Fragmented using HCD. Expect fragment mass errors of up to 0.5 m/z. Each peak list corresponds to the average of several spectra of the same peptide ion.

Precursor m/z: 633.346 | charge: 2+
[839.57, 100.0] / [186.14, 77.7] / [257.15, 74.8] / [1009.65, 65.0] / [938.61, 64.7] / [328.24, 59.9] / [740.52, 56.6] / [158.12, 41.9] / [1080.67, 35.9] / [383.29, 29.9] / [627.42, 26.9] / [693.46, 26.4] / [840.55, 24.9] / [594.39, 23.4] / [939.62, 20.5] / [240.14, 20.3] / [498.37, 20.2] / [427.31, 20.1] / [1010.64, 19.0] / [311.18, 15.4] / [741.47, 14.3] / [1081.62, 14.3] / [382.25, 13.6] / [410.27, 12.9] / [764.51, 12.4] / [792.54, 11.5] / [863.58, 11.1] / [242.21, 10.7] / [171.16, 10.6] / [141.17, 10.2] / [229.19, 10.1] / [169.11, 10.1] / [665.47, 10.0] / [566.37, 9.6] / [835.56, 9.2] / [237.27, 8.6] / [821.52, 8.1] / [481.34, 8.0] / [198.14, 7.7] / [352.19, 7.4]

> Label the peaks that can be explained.
383.29,y3+
498.37,y4+
627.42,y5+
740.52,y6+
839.57,y7+
938.61,y8+
1009.65,y9+
1080.67,y10+
186.14,b2+
257.15,b3+
328.24,b4+
427.31,b5+
481.34,y4-NH3+
821.52,y7-H2O+
169.11,b2-NH3+
240.14,b3-NH3+
311.18,b4-NH3+
410.27,b5-NH3+
158.12,a2+
229.19,a3+ or y2-NH3+
741.47,y6+ isotope
840.55,y7+ isotope
939.62,y8+ isotope
1010.64,y9+ isotope
1081.62,y10+ isotope

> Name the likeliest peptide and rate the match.
NAAAVVLEDHVK (prob. 99%)

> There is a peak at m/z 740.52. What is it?
m/z: 740.52 | Ion: y6+ | Description: the last 6 residues (LEDHVK), charge 1+

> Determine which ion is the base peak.
m/z 839.57 represents y7+, namely the last 7 residues (VLEDHVK), charge 1+.

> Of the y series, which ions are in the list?
y3, y4, y5, y6, y7, y8, y9 and y10.

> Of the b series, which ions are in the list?
b2, b3, b4 and b5.